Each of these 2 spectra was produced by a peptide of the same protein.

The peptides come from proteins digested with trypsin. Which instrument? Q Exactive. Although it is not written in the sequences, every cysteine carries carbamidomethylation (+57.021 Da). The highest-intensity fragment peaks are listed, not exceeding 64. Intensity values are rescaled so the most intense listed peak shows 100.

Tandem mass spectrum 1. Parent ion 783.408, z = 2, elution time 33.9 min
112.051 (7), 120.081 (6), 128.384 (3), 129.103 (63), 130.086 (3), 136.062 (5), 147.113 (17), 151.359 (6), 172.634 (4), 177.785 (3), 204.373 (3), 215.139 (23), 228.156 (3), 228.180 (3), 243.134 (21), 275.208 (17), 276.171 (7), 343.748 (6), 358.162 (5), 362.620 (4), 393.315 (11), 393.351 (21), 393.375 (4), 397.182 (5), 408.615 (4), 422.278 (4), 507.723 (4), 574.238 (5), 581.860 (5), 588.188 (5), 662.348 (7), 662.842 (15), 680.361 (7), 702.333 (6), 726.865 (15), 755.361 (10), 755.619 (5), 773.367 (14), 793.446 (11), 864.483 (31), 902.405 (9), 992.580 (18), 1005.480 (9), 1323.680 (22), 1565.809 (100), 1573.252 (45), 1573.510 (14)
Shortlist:
1) IEDTDKAIEEFKK: 0.99
Ion assignments: 120.081 imm. F, 129.103 y1-H2O, 130.086 y1-NH3, 147.113 y1, 215.139 a2, 243.134 b2, 275.208 y2, 358.162 b3, 422.278 y3, 574.238 b5, 662.348 y11 2+, 680.361 y5, 702.333 b6, 726.865 y12 2+, 755.361 b7-H2O, 773.367 b7, 793.446 y6, 864.483 y7, 992.580 y8, 1323.680 y11, 1565.809 parent

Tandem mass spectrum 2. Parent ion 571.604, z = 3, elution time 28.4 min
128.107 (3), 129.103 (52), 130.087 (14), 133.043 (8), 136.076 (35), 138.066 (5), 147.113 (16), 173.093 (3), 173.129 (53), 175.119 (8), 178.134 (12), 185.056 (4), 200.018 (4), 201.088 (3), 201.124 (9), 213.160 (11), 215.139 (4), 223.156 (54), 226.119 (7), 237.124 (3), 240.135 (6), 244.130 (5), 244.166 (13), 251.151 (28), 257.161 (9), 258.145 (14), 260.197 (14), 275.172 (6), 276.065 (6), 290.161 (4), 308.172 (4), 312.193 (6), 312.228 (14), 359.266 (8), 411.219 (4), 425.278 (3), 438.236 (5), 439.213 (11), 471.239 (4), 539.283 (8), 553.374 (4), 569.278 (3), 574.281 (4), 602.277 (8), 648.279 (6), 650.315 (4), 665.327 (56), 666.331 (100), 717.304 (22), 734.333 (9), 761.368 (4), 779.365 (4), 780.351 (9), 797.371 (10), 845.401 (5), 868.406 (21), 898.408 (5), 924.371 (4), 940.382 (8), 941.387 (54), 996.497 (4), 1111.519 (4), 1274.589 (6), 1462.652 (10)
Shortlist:
1) HIGMYDKAEETYQK: 0.99
Ion assignments: 129.103 y1-H2O, 130.087 y1-NH3, 136.076 imm. Y, 147.113 y1, 223.156 a2, 251.151 b2, 257.161 y2-H2O, 258.145 y2-NH3, 275.172 y2, 290.161 b3-H2O, 308.172 b3, 411.219 a4, 438.236 y3, 439.213 b4, 539.283 y4, 574.281 a5, 602.277 b5, 650.315 y5-H2O, 717.304 b6, 779.365 y6-H2O, 797.371 y6, 845.401 b7, 868.406 y7, 996.497 y8, 1111.519 y9, 1274.589 y10, 1462.652 y12

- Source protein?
  Tetratricopeptide repeat protein (FUT82_09805, A0A0B7GSI5, Treponema phagedenis).

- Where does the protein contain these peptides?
  IEDTDKAIEEFKK (50-62), HIGMYDKAEETYQK (289-302).

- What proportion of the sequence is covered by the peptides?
  The peptides include 27 of the 390 residues of the protein (7%).